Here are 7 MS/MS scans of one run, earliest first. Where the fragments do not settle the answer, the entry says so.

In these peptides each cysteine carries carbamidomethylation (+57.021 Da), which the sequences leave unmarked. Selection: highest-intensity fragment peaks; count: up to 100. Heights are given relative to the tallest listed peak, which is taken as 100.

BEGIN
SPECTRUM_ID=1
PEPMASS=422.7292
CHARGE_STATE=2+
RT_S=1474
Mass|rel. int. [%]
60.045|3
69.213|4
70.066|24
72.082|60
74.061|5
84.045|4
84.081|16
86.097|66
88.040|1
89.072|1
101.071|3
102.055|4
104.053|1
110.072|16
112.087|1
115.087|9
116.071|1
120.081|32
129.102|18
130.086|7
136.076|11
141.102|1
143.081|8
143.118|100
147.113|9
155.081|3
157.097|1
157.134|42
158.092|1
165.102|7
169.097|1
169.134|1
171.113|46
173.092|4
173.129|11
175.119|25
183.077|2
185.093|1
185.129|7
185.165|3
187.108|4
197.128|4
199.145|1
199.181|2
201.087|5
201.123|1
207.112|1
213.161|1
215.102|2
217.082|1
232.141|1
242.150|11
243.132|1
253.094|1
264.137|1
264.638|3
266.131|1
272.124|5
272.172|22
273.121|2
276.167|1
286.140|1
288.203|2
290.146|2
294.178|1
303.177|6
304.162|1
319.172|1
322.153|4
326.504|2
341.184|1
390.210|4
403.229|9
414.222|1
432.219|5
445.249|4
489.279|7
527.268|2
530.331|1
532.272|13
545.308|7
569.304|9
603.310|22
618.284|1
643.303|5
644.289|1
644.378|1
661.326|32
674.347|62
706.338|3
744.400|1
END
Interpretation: AVAAEIDR
Assignment confidence: 90%
Monoisotopic mass: 843.4450 Da
Mass error: -1.4 ppm
Matched intensity: 54%
Bonds covered: 6 of 7
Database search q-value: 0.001
From protein: M15 family metallopeptidase (F7D13_08965, A0ABX6EJN6)
Measured neutral mass: 843.444 Da
Peak identities: immonium V at 72.082; immonium E-H2O at 84.045; immonium L/I at 86.097; immonium D at 88.040; immonium E at 102.055; immonium R-NH3 at 112.087; int(AA-CO) at 115.087; int(AA) at 143.081; a2 at 143.118; y1-NH3 at 158.092; b2 at 171.113; int(AE-CO) at 173.092; y1 at 175.119; int(AE-H2O) at 183.077; int(AE) at 201.087; b3 at 242.150; int(EI) at 243.132; int(AAE) at 272.124; y2-NH3 at 273.121; y2 at 290.146; y3 at 403.229; y4 at 532.272; y5 at 603.310; y6 at 674.347

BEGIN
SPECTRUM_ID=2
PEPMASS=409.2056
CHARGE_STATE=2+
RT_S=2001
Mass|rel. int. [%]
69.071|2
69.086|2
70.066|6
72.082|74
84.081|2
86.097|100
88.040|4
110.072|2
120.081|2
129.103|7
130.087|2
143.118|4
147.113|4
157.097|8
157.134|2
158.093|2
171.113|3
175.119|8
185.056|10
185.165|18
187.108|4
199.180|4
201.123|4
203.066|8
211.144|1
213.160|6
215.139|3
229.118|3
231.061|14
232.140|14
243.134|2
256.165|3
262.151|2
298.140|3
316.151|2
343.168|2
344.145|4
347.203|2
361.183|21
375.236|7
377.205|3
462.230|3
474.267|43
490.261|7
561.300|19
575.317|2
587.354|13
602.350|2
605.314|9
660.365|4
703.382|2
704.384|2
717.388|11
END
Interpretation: not identified
Measured neutral mass: 816.397 Da

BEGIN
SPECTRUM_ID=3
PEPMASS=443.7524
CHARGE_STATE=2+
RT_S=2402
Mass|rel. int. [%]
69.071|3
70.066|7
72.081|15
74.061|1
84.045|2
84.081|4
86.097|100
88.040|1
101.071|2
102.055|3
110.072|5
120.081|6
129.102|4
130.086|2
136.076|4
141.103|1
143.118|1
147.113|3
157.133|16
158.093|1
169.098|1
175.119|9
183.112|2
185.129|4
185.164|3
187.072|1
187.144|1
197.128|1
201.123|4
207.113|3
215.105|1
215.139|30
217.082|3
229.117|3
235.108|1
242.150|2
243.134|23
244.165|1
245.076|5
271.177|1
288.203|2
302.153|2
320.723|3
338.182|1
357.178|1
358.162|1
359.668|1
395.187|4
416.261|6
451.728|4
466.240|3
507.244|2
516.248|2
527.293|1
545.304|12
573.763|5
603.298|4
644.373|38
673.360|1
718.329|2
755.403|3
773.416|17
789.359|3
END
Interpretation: IEVEQLR
Assignment confidence: 95%
Monoisotopic mass: 885.4920 Da
Mass error: -2.0 ppm
Matched intensity: 69%
Bonds covered: 6 of 6
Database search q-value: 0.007
Measured neutral mass: 885.490 Da
Peak identities: immonium V at 72.081; immonium E-H2O at 84.045; immonium L/I at 86.097; immonium Q at 101.071; immonium E at 102.055; y1-NH3 at 158.093; y1 at 175.119; int(EV-CO) at 201.123; a2 at 215.139; int(EV) at 229.117; int(QL) at 242.150; b2 at 243.134; y2-NH3 at 271.177; y2 at 288.203; int(VEQ) at 357.178; int(EVE) at 358.162; y3 at 416.261; y4-H2O at 527.293; y4 at 545.304; y5 at 644.373; y6-H2O at 755.403; y6 at 773.416

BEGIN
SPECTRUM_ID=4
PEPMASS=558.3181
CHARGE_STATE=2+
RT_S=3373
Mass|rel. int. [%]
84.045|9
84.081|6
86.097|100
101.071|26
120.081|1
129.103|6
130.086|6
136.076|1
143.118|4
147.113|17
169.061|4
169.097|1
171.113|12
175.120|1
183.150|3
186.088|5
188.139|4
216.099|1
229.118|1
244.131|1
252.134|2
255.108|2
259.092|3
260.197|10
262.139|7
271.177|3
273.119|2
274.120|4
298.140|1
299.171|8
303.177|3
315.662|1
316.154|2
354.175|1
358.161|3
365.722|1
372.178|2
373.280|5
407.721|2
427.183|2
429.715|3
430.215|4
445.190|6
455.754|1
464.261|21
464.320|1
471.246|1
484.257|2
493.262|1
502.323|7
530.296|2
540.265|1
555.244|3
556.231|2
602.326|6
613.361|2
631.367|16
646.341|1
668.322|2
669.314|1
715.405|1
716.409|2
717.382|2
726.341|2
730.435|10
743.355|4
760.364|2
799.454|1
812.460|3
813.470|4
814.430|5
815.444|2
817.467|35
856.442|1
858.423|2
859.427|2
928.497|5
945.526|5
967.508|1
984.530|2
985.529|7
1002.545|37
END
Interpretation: unassigned
Measured neutral mass: 1114.622 Da

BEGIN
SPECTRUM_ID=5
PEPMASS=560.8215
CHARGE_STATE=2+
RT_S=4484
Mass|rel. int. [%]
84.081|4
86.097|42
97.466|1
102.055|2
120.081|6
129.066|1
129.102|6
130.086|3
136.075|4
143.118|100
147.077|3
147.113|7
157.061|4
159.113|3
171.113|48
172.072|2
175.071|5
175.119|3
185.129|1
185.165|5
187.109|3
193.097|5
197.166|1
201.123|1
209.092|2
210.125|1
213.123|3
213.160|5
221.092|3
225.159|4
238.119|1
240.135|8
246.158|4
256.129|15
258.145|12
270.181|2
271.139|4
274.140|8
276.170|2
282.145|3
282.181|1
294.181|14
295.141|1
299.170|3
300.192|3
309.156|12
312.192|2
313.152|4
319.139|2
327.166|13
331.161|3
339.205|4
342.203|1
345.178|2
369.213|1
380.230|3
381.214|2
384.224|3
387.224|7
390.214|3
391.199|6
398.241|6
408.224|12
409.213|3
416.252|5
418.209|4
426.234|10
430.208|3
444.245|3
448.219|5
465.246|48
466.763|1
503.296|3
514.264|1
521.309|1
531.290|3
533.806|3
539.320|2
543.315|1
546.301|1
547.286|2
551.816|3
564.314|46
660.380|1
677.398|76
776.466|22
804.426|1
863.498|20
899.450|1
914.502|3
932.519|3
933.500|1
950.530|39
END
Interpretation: none found
Measured neutral mass: 1119.628 Da

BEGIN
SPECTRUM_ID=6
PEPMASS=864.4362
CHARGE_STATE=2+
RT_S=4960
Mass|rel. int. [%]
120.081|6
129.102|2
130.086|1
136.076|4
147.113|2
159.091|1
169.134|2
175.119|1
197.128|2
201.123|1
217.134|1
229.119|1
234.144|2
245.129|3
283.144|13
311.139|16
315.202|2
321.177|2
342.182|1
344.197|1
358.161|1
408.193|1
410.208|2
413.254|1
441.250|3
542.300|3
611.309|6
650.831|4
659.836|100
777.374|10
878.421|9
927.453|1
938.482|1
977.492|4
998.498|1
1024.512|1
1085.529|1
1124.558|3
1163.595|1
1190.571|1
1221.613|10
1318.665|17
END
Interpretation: unidentified
Measured neutral mass: 1726.858 Da

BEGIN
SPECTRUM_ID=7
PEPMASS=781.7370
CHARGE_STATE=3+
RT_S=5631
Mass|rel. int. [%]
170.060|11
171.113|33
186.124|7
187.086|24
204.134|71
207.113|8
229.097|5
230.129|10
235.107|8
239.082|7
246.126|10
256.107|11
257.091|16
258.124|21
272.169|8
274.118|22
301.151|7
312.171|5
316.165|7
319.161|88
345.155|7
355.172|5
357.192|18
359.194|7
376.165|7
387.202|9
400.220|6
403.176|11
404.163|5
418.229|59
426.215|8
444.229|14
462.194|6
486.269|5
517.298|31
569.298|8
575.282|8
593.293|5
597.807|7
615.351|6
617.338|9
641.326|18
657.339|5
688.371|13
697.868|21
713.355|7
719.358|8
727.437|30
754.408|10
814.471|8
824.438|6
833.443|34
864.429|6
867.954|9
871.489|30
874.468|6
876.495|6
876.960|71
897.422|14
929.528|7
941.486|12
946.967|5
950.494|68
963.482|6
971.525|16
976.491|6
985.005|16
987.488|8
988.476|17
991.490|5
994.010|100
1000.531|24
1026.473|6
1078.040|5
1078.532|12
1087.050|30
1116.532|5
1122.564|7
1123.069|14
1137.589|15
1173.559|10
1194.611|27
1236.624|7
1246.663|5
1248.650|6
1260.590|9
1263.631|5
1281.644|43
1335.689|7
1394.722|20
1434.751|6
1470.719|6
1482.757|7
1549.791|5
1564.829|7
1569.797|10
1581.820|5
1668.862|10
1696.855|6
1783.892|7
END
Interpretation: unknown
Measured neutral mass: 2342.189 Da

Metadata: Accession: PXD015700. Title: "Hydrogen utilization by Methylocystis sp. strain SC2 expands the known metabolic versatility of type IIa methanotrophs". Sample: Methylocystis hydrogenophila. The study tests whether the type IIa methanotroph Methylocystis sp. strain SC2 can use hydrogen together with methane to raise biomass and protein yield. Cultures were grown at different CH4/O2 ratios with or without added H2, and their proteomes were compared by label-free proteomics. Sample conditions: strain: SC2; material: cells. The protease here was trypsin. Data acquired on Q Exactive.